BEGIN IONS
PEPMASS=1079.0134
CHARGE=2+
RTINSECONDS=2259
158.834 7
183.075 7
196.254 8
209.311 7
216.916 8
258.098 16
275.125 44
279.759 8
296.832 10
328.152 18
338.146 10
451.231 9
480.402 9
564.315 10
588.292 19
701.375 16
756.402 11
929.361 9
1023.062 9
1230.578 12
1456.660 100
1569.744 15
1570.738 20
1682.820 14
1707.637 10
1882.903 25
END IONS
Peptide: HHAELIPEFSEELETYGR (fairly high)
PTMs: none | Chemical formula: C96H141N25O32 | Calculated mass: 2156.0174 Da | Intensity explained: 70% | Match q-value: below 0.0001 | From protein: Urocanate hydratase (hutU, A5FIN3) | Position in protein: 55-72 | Neutral mass: 2156.012 Da | Order not fixed by the main ion series: A3-E4, P7-E8, F9-R18
Labelled peaks: y12 = 1456.660 | b2 = 275.125 | y16 = 1882.903 | y13 iso1 = 1570.738 | b5 = 588.292 | b3-H2O = 328.152 | b6 = 701.375 | y13 = 1569.744 | y14 = 1682.820 | y10 = 1230.578 | int. HAE = 338.146 | int. HAEL = 451.231

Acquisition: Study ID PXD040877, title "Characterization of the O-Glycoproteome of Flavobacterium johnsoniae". Sample source (organism): Flavobacterium johnsoniae UW101. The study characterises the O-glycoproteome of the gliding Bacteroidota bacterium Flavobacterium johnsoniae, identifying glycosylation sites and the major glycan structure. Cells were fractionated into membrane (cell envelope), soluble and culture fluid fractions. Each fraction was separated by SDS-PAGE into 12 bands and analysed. The sample: strain: UW101; extract: SDS-PAGE gel bands, trypsin digest. Protein cleavage by trypsin. Measurements were performed with Orbitrap Fusion Lumos as the instrument.